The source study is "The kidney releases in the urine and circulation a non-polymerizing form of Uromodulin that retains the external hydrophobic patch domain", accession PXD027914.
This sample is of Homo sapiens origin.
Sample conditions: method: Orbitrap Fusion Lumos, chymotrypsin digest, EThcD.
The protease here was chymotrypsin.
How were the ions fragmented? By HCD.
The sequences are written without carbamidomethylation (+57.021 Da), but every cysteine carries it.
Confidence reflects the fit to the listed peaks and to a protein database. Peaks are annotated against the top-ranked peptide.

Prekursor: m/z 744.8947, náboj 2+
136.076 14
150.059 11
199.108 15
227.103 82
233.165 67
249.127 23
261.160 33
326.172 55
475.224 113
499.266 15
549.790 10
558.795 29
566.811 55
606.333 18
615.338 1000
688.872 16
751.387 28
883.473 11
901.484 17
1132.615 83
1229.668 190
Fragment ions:
150.059 y1+
249.127 y2+
475.224 y4+
901.484 b9+
883.473 b9-H2O+
Proposed sequence: LQSMITAVGIPEVM
Confidence: 0.90
Lower-ranked matches: -
Mods: none; Calculated monoisotopic mass: 1487.7728 Da; Precursor error: +1.4 ppm; Explained intensity: 9%; Cleavages seen: 4 of 13; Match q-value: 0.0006; Residues whose order the peaks leave open: L1-G9, P11-E12